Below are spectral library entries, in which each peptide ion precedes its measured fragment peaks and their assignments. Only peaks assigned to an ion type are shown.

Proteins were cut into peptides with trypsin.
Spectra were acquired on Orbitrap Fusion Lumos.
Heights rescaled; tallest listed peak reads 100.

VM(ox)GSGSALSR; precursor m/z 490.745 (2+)
104.052  3% <imm M>; 158.092  2% <y1-NH3>
175.118  6% <y1>; 183.112  8% <b2-CH4SO>
247.110  7% <b2>; 262.151  3% <y2>
304.130  2% <b3>; 375.234  4% <y3>
432.208  4% <y9-H2O++>; 432.701  2% <y9-NH3++>
441.210  4% <y9++>; 446.272  3% <y4>
533.304  2% <y5>; 590.323  15% <y6>
659.348  2% <y7-H2O>; 677.357  12% <y7>
716.361  4% <y8-H2O>; 734.378  100% <y8>
817.414  25% <y9-CH4SO>; 881.414  6% <y9>
Assignment confidence: very high